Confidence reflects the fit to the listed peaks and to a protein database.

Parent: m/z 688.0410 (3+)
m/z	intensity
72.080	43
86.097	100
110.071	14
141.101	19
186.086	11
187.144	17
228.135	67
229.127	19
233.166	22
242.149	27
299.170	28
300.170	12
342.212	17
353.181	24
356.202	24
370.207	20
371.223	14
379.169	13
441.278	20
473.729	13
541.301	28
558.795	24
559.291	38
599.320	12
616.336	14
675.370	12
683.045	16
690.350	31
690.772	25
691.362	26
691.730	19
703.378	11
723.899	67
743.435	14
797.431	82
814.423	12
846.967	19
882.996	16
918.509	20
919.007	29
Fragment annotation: 72.08 imm V; 86.10 imm L/I; 110.07 imm H; 186.09 internal NA; 228.14 b2; 242.15 internal AAV; 299.17 b3; 342.21 a4; 353.18 b4-NH3; 370.21 b4; 599.32 b6-NH3; 616.34 b6; 675.37 y14 2+; 723.90 y15 2+; 797.43 y16 2+; 846.97 y17 2+
Candidates, best first: {"LNAAVFPGAQGGPLMHVIAAK": "90%"}
PTMs: none; Mass error: -8.8 ppm; Explained intensity: 54%; Bonds covered: 6 of 20; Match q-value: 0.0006; Species: Pseudomonas putida

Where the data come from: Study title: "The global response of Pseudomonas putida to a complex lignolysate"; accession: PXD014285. This sample is of Pseudomonas putida KT2440 origin. Protease: trypsin. Analysis was carried out on 6550 iFunnel Q-TOF LC/MS.